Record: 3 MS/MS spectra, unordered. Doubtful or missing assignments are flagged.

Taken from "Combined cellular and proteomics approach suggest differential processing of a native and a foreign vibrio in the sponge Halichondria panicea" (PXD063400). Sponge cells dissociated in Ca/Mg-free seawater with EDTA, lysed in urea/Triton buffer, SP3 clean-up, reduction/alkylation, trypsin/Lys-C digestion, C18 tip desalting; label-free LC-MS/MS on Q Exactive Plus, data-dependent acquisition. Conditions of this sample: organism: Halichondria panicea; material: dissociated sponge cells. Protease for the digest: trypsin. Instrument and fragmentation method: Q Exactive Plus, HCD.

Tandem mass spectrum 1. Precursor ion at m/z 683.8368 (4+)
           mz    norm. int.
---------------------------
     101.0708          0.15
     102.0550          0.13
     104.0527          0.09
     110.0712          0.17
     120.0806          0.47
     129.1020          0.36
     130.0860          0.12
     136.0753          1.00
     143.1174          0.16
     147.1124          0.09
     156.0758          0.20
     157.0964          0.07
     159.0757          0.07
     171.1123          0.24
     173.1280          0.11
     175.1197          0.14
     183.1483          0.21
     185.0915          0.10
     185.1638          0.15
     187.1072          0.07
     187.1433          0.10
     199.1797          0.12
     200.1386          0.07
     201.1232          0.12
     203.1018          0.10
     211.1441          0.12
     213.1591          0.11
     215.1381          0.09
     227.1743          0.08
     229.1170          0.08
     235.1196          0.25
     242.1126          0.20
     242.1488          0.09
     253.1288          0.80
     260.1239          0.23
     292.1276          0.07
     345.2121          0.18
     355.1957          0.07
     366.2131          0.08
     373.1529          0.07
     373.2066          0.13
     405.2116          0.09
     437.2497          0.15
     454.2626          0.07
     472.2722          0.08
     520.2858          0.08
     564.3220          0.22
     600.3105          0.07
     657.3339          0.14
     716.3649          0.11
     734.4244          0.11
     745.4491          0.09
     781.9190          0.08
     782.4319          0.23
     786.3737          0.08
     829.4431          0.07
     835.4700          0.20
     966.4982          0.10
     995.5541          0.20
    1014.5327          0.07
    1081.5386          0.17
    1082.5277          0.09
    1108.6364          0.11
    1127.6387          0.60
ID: TTGIVM(ox)DSGDGVSHTVPIYEGYALPH
Certainty: 85%
Peptide ends: one end was not made by the enzyme
Assignments: 102.0550 [immonium E] | 104.0527 [immonium M] | 110.0712 [immonium H] | 136.0753 [immonium Y] | 156.0758 [y1] | 185.0915 [b2-H2O] | 203.1018 [b2] | 235.1196 [y2-H2O] | 242.1126 [b3-H2O] | 253.1288 [y2] | 260.1239 [b3] | 292.1276 [int. GYA] | 345.2121 [a4] | 355.1957 [b4-H2O] | 366.2131 [y3] | 373.2066 [b4] | 405.2116 [int. GYAL] | 437.2497 [y4] | 454.2626 [b5-H2O] | 472.2722 [b5] | 600.3105 [y5] | 657.3339 [y6] | 786.3737 [y7]

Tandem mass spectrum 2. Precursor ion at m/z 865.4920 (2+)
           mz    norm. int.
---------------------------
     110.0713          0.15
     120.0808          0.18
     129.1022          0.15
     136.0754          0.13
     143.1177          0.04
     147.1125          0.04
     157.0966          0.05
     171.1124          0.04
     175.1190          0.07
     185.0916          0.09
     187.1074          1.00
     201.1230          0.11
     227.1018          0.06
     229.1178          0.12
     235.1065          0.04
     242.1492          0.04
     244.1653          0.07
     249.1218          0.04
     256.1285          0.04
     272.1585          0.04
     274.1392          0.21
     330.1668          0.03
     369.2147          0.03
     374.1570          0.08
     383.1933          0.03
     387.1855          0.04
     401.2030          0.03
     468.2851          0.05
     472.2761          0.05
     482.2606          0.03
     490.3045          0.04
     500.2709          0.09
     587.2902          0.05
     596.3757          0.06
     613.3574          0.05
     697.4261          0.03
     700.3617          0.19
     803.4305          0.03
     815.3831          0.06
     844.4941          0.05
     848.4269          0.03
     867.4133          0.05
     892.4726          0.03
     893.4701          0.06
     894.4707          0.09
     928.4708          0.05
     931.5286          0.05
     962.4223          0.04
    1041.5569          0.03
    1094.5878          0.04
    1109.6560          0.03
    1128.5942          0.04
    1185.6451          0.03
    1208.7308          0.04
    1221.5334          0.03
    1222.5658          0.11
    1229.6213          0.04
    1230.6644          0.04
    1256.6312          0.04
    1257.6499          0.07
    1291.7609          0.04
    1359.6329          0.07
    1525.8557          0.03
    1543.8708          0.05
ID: VETGIIKPGMVVTFAPA
Certainty: 65%
Assignments: 120.0808 [immonium F] | 187.1074 [y2] | 201.1230 [a2] | 229.1178 [b2] | 272.1585 [int. TGI] | 330.1668 [b3] | 387.1855 [b4] | 401.2030 [int. ETGI] | 472.2761 [a5] | 482.2606 [b5-H2O] | 500.2709 [b5] | 613.3574 [b6] | 892.4726 [y9] | 1525.8557 [b15-H2O] | 1543.8708 [b15]

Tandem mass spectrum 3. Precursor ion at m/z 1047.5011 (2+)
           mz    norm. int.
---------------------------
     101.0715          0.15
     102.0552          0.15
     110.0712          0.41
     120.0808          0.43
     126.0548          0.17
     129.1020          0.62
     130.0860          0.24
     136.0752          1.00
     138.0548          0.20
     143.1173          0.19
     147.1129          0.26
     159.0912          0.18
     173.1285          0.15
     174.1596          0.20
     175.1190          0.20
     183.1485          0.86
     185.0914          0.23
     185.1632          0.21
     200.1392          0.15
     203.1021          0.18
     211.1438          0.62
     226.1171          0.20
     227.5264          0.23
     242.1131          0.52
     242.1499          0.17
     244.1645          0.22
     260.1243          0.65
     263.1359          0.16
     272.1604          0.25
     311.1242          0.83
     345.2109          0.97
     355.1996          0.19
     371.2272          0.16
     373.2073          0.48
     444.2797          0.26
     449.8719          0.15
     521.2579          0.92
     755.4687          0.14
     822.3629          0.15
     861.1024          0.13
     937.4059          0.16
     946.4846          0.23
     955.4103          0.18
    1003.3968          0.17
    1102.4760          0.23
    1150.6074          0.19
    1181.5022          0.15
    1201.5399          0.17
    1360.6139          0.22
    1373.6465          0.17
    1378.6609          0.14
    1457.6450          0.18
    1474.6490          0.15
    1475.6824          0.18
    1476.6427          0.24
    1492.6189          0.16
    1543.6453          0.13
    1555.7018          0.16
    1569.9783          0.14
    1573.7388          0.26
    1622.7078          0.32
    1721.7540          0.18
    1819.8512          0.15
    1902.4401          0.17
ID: TTGIVM(ox)DSGDGVSHTVPIYE
Certainty: 90%
Peptide ends: one end was not made by the enzyme
Assignments: 102.0552 [immonium E] | 110.0712 [immonium H] | 136.0752 [immonium Y] | 185.0914 [b2-H2O] | 203.1021 [b2] | 242.1131 [b3-H2O] | 260.1243 [b3] | 272.1604 [int. TGI] | 311.1242 [y2] | 345.2109 [a4] | 355.1996 [b4-H2O] | 371.2272 [int. TGIV] | 373.2073 [b4] | 521.2579 [y4] | 1360.6139 [y13] | 1457.6450 [y14-H2O] | 1474.6490 [b15] | 1475.6824 [y14] | 1555.7018 [b16-H2O] | 1573.7388 [b16] | 1622.7078 [y15] | 1721.7540 [y16]